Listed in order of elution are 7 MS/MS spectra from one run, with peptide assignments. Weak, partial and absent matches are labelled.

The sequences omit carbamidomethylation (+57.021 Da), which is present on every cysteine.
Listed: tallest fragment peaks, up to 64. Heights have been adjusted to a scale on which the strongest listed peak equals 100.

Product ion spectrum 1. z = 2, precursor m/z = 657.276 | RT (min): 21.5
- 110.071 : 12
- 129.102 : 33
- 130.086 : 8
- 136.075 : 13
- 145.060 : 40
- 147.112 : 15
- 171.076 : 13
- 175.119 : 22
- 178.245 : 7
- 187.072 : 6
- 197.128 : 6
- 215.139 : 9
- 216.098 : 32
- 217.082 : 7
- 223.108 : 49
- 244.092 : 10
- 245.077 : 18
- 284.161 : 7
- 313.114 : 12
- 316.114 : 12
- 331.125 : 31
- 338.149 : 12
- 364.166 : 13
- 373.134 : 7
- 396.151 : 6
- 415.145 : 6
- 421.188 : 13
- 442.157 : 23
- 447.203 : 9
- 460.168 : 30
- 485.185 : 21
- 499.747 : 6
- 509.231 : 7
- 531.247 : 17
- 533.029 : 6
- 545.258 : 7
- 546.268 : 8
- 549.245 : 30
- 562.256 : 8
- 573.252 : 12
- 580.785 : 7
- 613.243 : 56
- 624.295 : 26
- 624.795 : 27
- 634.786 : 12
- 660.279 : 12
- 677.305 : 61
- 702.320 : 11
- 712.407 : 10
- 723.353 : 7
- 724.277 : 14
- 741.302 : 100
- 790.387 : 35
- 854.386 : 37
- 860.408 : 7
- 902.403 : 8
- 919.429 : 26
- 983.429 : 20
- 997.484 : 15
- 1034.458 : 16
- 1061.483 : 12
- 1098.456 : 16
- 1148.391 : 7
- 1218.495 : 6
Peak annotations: 175.119 y1+ +R; 338.149 y2+ +M(+31.99); 485.185 y3+ +M(+15.99); 613.243 y4+ +Q; 741.302 y5+ +Q; 854.386 y6+ +I; 983.429 y7+ +E; 1098.456 y8+ +D; 145.060 b2+ +SG; 216.098 b3+ +A; 331.125 b4+ +D; 460.168 b5+ +E; 573.252 b6+ +I; 421.188 y3-CH4SO+; 549.245 y4-CH4SO+; 677.305 y5-CH4SO+; 724.277 y5-NH3+; 790.387 y6-CH4SO+; 919.429 y7-CH4SO+; 1034.458 y8-CH4SO+; 313.114 b4-H2O+; 442.157 b5-H2O+; 545.258 a6+; 187.072 internal-AD; 217.082 internal-DE-CO; 244.092 internal-GAD; 245.077 internal-DE; 316.114 internal-ADE; 373.134 internal-GADE
First choice: SGADEIQQM(+15.99)M(+31.99)R
P(correct): 90%
Modifications: oxidation on M9 and dioxidation on M10; Calculated monoisotopic mass: 1312.5388 Da; Backbone bonds with an ion: 9 of 10; Order taken from the database: S1-G2

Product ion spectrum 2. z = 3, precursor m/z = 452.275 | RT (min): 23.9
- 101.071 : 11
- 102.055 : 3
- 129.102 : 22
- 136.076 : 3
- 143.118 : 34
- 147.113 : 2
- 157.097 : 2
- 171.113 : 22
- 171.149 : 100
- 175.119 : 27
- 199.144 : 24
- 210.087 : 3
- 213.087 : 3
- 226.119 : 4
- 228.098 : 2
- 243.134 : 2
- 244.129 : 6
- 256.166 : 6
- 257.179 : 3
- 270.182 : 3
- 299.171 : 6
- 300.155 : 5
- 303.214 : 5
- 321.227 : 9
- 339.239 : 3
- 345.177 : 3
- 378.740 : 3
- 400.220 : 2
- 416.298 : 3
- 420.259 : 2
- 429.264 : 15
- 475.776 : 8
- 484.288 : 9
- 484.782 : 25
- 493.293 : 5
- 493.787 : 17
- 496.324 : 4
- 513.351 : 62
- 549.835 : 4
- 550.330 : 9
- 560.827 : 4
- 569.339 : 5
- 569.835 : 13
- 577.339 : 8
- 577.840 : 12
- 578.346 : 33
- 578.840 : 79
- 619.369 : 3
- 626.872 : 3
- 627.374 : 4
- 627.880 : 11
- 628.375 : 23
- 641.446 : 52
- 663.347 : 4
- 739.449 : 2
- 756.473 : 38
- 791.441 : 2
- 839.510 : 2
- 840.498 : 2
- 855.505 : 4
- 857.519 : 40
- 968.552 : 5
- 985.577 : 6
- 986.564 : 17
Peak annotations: 175.119 y1+ +R; 303.214 y2+ +K; 416.298 y3+ +L; 513.351 y4+ +P; 257.179 y4++; 641.446 y5+ +K; 321.227 y5++; 756.473 y6+ +D; 378.740 y6++; 857.519 y7+ +T; 429.264 y7++; 986.564 y8+ +Q(+0.98); 493.787 y8++; 550.330 y9++ +L; 578.840 y10++ +G; 628.375 y11++ +V; 199.144 b2+ +VV; 256.166 b3+ +G; 496.324 y4-NH3+; 739.449 y6-NH3+; 839.510 y7-H2O+; 840.498 y7-NH3+; 420.259 y7-H2O++; 968.552 y8-H2O+; 484.782 y8-H2O++; 569.835 y10-H2O++; 619.369 y11-H2O++; 171.149 a2+; 129.102 internal-VG-CO; 143.118 internal-GL-CO; 157.097 internal-VG; 171.113 internal-GL; 243.134 internal-LQ(+0.98); 244.129 internal-DK; 270.182 internal-VGL; 300.155 internal-GLQ(+0.98); 339.239 internal-KPL; 345.177 internal-TDK
First choice: VVGLQ(+0.98)TDKPLKR
P(correct): 70%
Lower-ranked matches: VVGLQTDKPLKR as its M+1 isotope - 25%

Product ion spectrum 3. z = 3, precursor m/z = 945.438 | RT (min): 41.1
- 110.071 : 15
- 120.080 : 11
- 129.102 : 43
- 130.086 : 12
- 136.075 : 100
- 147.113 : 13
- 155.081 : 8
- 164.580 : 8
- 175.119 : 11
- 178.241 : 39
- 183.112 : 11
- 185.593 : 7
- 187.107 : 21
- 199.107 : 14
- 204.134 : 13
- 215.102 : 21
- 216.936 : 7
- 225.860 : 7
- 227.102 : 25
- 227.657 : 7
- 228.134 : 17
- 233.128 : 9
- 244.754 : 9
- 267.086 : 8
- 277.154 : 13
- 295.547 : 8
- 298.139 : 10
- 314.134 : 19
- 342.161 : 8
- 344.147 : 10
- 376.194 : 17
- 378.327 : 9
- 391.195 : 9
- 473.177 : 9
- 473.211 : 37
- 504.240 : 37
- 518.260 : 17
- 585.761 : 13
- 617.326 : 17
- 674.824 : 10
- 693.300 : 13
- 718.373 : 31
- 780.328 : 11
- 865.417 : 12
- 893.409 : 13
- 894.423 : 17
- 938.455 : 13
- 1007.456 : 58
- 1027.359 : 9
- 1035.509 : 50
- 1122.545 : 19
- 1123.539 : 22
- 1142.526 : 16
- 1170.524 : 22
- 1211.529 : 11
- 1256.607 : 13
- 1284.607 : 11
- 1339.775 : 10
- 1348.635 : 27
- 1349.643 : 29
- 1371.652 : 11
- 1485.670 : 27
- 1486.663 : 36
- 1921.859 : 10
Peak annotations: 147.113 y1+ +K; 204.134 y2+ +G; 504.240 y5+ +GNE; 617.326 y6+ +L; 718.373 y7+ +T; 938.455 y9+ +GY; 1035.509 y10+ +P; 518.260 y10++; 1122.545 y11+ +S; 1348.635 y13+ +PE; 674.824 y13++; 473.211 b4+; 693.300 b6+ +GY; 780.328 b7+ +S; 893.409 b8+ +L; 1007.456 b9+ +N; 1170.524 b10+ +Y; 585.761 b10++; 1485.670 b13+ +LSD; 129.102 y1-H2O+; 130.086 y1-NH3+; 187.107 y2-NH3+; 865.417 a8+; 1142.526 a10+; 155.081 internal-PG; 199.107 internal-PE-CO; 227.102 internal-PE; 228.134 internal-LN; 277.154 internal-YL; 314.134 internal-PES; 391.195 internal-LNY; 136.075 immonium Y; 1123.539 y11+ isotope; 1349.643 y13+ isotope; 1486.663 b13+ isotope
First choice: NSRN(+0.98)GYSLNYLSDPESPGYTLGNEGK as its M+1 isotope
P(correct): 80%
Lower-ranked matches: N(+0.98)SRNGYSLNYLSDPESPGYTLGNEGK as its M+1 isotope - 10%

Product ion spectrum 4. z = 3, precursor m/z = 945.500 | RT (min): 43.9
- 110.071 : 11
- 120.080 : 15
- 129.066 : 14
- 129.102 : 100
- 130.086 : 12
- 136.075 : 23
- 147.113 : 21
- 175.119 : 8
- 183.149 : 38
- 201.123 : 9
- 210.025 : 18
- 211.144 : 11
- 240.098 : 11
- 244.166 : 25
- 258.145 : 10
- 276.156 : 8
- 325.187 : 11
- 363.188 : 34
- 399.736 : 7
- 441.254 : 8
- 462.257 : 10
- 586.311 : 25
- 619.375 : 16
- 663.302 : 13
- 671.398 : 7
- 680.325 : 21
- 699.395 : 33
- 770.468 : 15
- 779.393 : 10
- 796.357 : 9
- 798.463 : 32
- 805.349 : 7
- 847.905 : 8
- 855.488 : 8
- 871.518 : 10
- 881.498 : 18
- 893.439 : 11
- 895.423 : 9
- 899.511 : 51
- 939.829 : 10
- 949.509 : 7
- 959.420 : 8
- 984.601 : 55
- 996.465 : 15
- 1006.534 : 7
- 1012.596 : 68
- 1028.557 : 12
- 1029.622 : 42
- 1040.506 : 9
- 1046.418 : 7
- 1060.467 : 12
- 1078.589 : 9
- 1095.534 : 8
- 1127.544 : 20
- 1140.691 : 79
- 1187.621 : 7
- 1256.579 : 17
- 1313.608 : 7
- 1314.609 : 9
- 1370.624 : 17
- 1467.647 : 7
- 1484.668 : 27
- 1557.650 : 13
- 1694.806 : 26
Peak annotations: 147.113 y1+ +K; 276.156 y2+ +E; 363.188 y3+ +S; 462.257 y4+ +V; 680.325 y5+ +W(+31.99); 779.393 y6+ +V; 893.439 y7+ +N; 1040.506 y8+ +F; 1127.544 y9+ +S; 1256.579 y10+ +E; 1313.608 y11+ +G; 1370.624 y12+ +G; 1484.668 y13+ +N; 1694.806 y15+ +PI; 847.905 y15++; 586.311 b5+; 699.395 b6+ +I; 798.463 b7+ +V; 399.736 b7++; 899.511 b8+ +T; 1012.596 b9+ +I; 1140.691 b10+ +K; 619.375 b11++ +P; 1028.557 b19++; 129.102 y1-H2O+; 130.086 y1-NH3+; 258.145 y2-H2O+; 663.302 y5-NH3+; 1467.647 y13-NH3+; 881.498 b8-H2O+; 441.254 b8-H2O++; 671.398 a6+; 770.468 a7+; 871.518 a8+; 984.601 a9+; 939.829 p-NH3+++; 183.149 internal-PI-CO; 201.123 internal-VT; 211.144 internal-PI; 325.187 internal-PIN; 120.080 immonium F; 1314.609 y11+ isotope
First choice: RFPNAIVTIKPINGGESFNVW(+31.99)VSEK
P(correct): 90%
Modifications: dioxidation on W21; Calculated monoisotopic mass: 2833.4763 Da; Backbone bonds with an ion: 20 of 24; Order taken from the database: R1-A5

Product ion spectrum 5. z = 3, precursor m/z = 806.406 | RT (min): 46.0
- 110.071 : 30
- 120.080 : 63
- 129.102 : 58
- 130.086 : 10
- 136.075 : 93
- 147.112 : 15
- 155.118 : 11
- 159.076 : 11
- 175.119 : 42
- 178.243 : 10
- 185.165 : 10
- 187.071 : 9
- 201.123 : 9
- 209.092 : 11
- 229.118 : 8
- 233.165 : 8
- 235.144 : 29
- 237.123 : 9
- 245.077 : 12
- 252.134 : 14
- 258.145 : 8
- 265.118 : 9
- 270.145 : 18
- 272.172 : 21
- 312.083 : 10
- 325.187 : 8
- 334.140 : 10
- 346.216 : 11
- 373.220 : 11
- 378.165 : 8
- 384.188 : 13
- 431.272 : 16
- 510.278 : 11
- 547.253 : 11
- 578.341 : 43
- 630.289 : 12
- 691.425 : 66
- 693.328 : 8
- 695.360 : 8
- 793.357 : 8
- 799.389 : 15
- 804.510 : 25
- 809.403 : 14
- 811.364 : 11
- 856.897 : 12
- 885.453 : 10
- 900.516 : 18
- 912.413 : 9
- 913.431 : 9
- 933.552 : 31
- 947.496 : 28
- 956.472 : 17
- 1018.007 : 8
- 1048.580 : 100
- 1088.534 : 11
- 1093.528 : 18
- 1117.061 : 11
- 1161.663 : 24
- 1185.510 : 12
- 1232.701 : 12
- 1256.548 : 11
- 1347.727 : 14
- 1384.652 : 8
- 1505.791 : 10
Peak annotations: 175.119 y1+ +R; 431.272 y3+ +QK; 578.341 y4+ +F; 691.425 y5+ +I; 346.216 y5++; 804.510 y6+ +I; 933.552 y7+ +E; 1048.580 y8+ +D; 1161.663 y9+ +I; 1232.701 y10+ +A; 1347.727 y11+ +D; 1505.791 y13+ +GT; 885.453 y15++ +YT; 270.145 b2+ +(+26.02)-DK; 384.188 b3+ +N; 547.253 b4+ +Y; 811.364 b6+ +TY; 912.413 b7+ +T; 1185.510 b10+ +GTD; 1256.548 b11+ +A; 252.134 b2-H2O+; 630.289 b5-H2O+; 793.357 b6-H2O+; 159.076 internal-TG; 187.071 internal-DA; 201.123 internal-ID-CO; 229.118 internal-ID; 237.123 internal-YT-CO; 245.077 internal-DE; 265.118 internal-YT; 120.080 immonium F; 136.075 immonium Y
First choice: (+26.02)-DKNYTYTGTDAIDEIIFQKR
P(correct): 90%
Modifications: an acetaldehyde adduct on the N-terminus; Calculated monoisotopic mass: 2416.1911 Da; Backbone bonds with an ion: 16 of 19; Order taken from the database: D1-K2, G8-T9, Q18-K19

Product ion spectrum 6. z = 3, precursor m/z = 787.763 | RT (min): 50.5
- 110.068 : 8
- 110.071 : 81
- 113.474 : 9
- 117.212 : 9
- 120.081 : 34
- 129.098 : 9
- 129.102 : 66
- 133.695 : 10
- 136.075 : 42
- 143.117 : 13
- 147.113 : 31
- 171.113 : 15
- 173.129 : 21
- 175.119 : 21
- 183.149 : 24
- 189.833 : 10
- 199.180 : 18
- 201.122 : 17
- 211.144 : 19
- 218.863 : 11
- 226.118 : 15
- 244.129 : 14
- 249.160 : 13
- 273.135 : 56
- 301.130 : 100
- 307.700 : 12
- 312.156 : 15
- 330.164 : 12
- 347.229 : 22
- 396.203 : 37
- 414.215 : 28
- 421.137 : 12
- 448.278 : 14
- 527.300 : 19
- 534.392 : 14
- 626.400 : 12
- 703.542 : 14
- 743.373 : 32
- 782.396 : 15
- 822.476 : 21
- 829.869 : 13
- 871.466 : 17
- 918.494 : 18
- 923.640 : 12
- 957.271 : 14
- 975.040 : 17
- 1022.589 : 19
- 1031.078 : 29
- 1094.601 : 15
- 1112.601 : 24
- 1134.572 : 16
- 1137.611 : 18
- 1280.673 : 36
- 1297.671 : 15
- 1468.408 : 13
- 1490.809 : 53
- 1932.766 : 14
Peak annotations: 147.113 y1+ +K; 347.229 y3+ +SI; 448.278 y4+ +T; 822.476 y7+ +NFL; 1022.589 y9+ +SL; 1137.611 y10+ +D; 1280.673 y11+ +E(+14.02); 1490.809 y13+ +PL; 1031.078 y18++; 1112.601 y19++ +Y; 301.130 b2+ +HY; 414.215 b3+ +I; 527.300 b4+ +I; 743.373 b6+ +TD; 871.466 b7+ +K; 129.102 y1-H2O+; 396.203 b3-H2O+; 273.135 a2+; 173.129 internal-SL-CO; 183.149 internal-PL-CO; 201.122 internal-SL; 211.144 internal-PL; 244.129 internal-DK; 312.156 internal-ITD-H2O; 330.164 internal-ITD; 110.071 immonium H; 120.081 immonium F; 136.075 immonium Y
First choice: HYIITDKPLE(+14.02)DSLNFLTSIK
P(correct): 90%
Modifications: methylation on E10; Calculated monoisotopic mass: 2360.2628 Da; Backbone bonds with an ion: 13 of 19; Order taken from the database: T5-D6, P8-L9, S12-L13, N14-L16, S18-I19

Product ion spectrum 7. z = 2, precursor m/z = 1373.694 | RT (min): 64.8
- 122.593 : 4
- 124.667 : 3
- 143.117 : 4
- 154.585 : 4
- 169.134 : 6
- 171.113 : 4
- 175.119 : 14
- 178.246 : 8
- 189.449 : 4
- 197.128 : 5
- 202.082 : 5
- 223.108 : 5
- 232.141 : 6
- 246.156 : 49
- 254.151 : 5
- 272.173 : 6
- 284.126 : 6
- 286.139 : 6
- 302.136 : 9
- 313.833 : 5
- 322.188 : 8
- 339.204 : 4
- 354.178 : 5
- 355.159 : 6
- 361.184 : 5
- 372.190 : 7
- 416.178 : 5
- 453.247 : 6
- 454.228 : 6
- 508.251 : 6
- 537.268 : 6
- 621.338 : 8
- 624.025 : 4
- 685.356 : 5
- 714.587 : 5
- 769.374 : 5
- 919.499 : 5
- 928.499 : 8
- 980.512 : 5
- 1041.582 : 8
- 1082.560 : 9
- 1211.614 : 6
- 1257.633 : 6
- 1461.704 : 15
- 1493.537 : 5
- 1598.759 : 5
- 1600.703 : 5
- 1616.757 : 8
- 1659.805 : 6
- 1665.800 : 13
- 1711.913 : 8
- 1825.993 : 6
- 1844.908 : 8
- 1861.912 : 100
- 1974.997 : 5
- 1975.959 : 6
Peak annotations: -
First choice: not identified

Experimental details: The sample was obtained from Prevotella intermedia ATCC 25611 = DSM 20706. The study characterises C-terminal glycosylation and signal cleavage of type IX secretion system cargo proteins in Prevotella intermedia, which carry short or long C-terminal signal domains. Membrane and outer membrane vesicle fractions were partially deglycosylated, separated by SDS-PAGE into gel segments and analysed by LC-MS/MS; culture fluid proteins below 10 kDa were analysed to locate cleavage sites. Conditions of this sample: strain: ATCC 25611; medium: brain-heart infusion and tryptic soy broth with hemin, vitamin K and cysteine; time: 24 h growth. Protease for the digest: trypsin. Instrument used: Orbitrap Fusion Lumos.